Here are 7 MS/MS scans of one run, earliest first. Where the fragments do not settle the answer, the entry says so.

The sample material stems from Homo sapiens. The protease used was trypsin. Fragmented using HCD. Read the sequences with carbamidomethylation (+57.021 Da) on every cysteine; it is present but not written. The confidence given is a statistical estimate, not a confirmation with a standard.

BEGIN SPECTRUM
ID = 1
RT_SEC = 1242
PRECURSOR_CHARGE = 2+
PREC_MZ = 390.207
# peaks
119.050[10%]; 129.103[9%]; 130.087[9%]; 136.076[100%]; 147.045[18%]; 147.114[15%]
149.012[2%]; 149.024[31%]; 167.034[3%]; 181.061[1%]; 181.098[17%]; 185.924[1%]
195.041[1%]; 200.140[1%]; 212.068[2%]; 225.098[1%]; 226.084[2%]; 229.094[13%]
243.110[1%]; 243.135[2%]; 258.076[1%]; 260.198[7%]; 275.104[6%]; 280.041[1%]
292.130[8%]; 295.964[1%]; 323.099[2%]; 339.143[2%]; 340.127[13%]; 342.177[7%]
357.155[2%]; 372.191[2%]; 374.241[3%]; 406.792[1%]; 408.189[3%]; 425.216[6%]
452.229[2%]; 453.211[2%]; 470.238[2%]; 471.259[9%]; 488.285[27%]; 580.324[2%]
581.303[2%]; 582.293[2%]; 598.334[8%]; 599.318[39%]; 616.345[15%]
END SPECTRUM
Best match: YQNNIK
Match confidence: 99%
Chemical formula: C34H54N10O11 | Calculated monoisotopic mass: 778.3974 Da | From protein: DNA primase small subunit (PRIM1, P49642) | Organism: Homo sapiens
Identified fragments:
129.103  y1-18
130.087  y1-17
136.076  Imm-Y
147.114  y1
229.094  int. NN
243.110  int. QN
260.198  y2
275.104  b2-17
292.130  b2
342.177  int. NNI
357.155  int. QNN
374.241  y3
470.238  int. QNNI
471.259  y4-17
488.285  y4
599.318  y5-17
616.345  y5

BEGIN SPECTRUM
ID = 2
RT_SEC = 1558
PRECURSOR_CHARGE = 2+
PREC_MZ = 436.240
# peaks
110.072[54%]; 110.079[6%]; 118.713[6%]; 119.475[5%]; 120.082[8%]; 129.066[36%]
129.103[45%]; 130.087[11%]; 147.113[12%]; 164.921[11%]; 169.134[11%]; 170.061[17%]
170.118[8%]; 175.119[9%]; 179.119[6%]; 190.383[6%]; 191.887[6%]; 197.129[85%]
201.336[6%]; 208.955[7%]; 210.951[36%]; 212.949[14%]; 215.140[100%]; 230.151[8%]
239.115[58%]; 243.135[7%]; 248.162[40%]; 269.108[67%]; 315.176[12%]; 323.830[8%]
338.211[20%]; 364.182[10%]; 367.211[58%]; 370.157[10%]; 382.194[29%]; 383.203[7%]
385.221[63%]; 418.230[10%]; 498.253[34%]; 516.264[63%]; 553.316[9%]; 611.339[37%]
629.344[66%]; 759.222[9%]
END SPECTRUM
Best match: EILMHTK
Match confidence: 99%
Chemical formula: C38H66N10O11S | Calculated monoisotopic mass: 870.4633 Da | From protein: DNA polymerase alpha catalytic subunit (POLA1, P09884) | Organism: Homo sapiens
Identified fragments:
110.072  Imm-H
129.103  y1-18
130.087  y1-17
147.113  y1
215.140  a2
230.151  y2-18
239.115  int. HT
243.135  b2
248.162  y2
269.108  int. MH
315.176  y5^2
338.211  b3-18
367.211  y3-18
370.157  int. MHT
382.194  int. LMH
385.221  y3
498.253  y4-18
516.264  y4
611.339  y5-18
629.344  y5

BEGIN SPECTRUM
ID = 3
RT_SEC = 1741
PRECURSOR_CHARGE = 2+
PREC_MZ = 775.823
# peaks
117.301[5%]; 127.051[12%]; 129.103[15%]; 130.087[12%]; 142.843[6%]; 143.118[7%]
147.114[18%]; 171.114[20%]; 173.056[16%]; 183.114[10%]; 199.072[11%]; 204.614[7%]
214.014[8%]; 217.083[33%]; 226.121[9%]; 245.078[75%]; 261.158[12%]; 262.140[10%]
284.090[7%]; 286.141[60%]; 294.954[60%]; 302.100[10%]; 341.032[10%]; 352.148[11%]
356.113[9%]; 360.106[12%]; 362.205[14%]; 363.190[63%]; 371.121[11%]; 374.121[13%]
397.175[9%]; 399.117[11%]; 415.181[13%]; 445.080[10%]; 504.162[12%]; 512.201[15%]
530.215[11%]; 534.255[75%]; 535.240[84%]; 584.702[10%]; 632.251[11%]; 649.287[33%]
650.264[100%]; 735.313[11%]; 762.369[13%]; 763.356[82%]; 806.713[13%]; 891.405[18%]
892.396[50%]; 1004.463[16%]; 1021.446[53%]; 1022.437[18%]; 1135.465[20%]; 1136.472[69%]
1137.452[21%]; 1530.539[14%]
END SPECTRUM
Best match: LGDEDEEIDGDTN(+0.98)K
Match confidence: 99%
Chemical formula: C61H95N15O32 | Calculated monoisotopic mass: 1549.6268 Da | From protein: DNA polymerase alpha catalytic subunit (POLA1, P09884) | Organism: Homo sapiens
Identified fragments:
129.103  y1-18
130.087  y1-17
143.118  a2
147.114  y1
171.114  b2
173.056  int. GD
199.072  int. DT-18
217.083  int. DT
245.078  int. DE
262.140  y2
284.090  int. GDE-18
286.141  b3
302.100  int. GDE
356.113  int. EDE-18
360.106  int. DED
363.190  y3
374.121  int. EDE
397.175  b4-18
415.181  b4
512.201  b5-18
530.215  b5
535.240  y5
632.251  y6-18
650.264  y6
763.356  y7
892.396  y8
1021.446  y9
1136.472  y10

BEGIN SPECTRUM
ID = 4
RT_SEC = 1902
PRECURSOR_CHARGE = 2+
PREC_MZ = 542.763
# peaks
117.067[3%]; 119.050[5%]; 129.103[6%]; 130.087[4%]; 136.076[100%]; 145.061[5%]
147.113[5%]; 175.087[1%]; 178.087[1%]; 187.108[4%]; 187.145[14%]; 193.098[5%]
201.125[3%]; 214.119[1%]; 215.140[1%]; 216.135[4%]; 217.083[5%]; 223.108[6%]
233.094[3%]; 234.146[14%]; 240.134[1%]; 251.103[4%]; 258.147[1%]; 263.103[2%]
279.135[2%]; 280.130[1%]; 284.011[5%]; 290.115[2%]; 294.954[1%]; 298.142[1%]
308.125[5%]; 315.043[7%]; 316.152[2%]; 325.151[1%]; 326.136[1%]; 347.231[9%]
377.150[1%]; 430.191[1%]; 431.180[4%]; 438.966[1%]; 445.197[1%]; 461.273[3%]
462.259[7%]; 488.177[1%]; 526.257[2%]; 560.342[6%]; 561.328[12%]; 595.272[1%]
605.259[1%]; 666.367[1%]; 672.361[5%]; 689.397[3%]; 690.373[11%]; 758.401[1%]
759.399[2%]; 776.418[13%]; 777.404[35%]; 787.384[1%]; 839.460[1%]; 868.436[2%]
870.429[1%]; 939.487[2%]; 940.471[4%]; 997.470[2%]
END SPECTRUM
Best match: SGYSEVN(+0.98)LSK
Match confidence: 99%
Chemical formula: C46H73N11O19 | Calculated monoisotopic mass: 1083.5084 Da | From protein: DNA polymerase alpha catalytic subunit (POLA1, P09884) | Organism: Homo sapiens
Identified fragments:
117.067  a2
129.103  y1-18
130.087  y1-17
136.076  Imm-Y
145.061  b2
147.113  y1
201.125  int. LS
216.135  y2-18
217.083  int. SE
223.108  int. YS-28
233.094  int. YS-18
234.146  y2
251.103  int. YS
280.130  a3
290.115  b3-18
298.142  int. SEV-18
308.125  b3
316.152  int. SEV
347.231  y3
377.150  b4-18
431.180  int. SEVN(+0.98)
462.259  y4
561.328  y5
605.259  b6-18
672.361  y6-18
690.373  y6
759.399  y7-18
777.404  y7
940.471  y8

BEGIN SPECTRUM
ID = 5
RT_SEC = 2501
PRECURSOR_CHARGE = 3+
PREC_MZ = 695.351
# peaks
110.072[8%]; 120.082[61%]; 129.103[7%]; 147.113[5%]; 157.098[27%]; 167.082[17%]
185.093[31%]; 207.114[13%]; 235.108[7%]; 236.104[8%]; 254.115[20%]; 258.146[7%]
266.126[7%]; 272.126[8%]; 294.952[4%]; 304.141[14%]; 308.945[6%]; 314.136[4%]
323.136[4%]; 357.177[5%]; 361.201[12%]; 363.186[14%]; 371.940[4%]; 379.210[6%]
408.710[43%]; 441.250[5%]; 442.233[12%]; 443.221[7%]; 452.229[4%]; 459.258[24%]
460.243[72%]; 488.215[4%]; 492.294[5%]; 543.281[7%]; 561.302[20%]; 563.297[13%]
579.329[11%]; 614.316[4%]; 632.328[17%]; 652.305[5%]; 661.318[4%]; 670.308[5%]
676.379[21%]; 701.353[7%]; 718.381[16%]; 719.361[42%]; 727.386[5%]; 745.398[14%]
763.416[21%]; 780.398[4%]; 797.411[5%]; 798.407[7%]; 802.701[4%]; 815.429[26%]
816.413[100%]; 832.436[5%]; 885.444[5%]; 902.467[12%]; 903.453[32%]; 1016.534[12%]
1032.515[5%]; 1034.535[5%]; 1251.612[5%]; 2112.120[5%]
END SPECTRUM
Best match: SPHQLLSPSSFSPSATPSQ(+0.98)K
Match confidence: 99%
Chemical formula: C91H142N24O32 | Calculated monoisotopic mass: 2083.0222 Da | From protein: DNA polymerase alpha subunit B (POLA2, Q14181) | Organism: Homo sapiens
Identified fragments:
110.072  Imm-H
120.082  Imm-F
129.103  y1-18
147.113  y1
157.098  a2
167.082  b2-18
185.093  b2
207.114  int. SF-28
235.108  int. SF
254.115  int. SPS-18
258.146  y2-18
266.126  int. HQ
272.126  int. SPS
304.141  b3-18
314.136  int. PSQ(+0.98)
357.177  int. PSAT
363.186  y3
379.210  int. HQL
408.710  y8^2
442.233  y4-18
452.229  y9^2
460.243  y4
492.294  int. HQLL
543.281  y5-18
563.297  b5
614.316  y6-18
632.328  y6
661.318  y13^2
676.379  b6
701.353  y7-18
719.361  y7
745.398  b7-18
763.416  b7
798.407  y8-18
816.413  y8
885.444  y9-18
903.453  y9
1034.535  b10
1251.612  b12-17

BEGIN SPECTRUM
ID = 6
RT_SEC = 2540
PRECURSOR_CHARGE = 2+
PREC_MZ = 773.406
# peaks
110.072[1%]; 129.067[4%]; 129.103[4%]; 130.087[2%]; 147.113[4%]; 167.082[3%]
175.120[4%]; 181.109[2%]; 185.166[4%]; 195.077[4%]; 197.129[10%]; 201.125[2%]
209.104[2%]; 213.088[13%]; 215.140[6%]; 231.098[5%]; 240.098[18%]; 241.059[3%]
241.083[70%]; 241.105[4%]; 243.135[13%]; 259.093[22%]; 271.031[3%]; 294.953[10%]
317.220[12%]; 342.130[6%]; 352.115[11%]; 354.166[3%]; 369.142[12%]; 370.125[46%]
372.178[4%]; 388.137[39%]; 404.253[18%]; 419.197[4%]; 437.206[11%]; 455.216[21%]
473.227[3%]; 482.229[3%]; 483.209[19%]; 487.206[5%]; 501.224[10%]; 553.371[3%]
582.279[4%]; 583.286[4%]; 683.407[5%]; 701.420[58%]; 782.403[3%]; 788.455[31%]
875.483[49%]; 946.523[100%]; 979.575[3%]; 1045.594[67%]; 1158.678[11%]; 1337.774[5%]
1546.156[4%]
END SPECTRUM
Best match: EQ(+0.98)EIVASSPSLSGLK
Match confidence: 99%
Chemical formula: C66H112N16O26 | Calculated monoisotopic mass: 1544.7934 Da | From protein: DNA primase large subunit (PRIM2, P49643) | Organism: Homo sapiens
Identified fragments:
129.103  y1-18
130.087  y1-17
147.113  y1
201.125  int. SL
215.140  int. EI-28
231.098  a2
241.083  b2-18
243.135  int. EI
259.093  b2
317.220  y3
354.166  int. Q(+0.98)EI-18
370.125  b3-18
372.178  int. Q(+0.98)EI
388.137  b3
404.253  y4
473.227  a4
483.209  b4-18
501.224  b4
582.279  b5-18
683.407  y7-18
701.420  y7
788.455  y8
875.483  y9
946.523  y10
1045.594  y11
1158.678  y12

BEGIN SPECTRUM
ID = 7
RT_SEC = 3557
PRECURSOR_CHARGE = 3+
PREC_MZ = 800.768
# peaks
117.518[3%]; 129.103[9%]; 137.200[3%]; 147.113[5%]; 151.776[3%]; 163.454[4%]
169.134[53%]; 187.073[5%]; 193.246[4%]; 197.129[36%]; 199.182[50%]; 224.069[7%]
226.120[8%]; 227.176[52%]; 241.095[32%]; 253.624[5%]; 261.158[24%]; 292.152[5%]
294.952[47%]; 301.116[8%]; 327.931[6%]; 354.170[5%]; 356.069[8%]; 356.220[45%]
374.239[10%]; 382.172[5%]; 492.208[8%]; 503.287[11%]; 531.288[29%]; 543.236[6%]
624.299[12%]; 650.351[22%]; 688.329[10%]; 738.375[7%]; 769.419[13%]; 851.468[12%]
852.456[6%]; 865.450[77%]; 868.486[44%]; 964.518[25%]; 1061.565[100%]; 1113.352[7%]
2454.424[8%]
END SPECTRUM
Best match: LIEIGENVLNGSVPVSQFEINK with an M+1 precursor
Match confidence: 80%
Other candidates: LIEIGENVLN(+0.98)GSVPVSQFEINK, probability 10%
Deamidation and a 13C precursor both add about 1 Da.
From protein: DNA polymerase alpha catalytic subunit (POLA1, P09884) | Organism: Homo sapiens
Identified fragments (top candidate):
129.103  y1-18
147.113  y1
169.134  int. VP-28
187.073  int. GE
197.129  int. VP
199.182  a2
227.176  b2
261.158  y2
301.116  int. GEN
356.220  b3
374.239  y3
503.287  y4
531.288  y9^2
650.351  y5
769.419  b7
851.468  b8-17
865.450  y7
868.486  b8
964.518  y8
1061.565  y9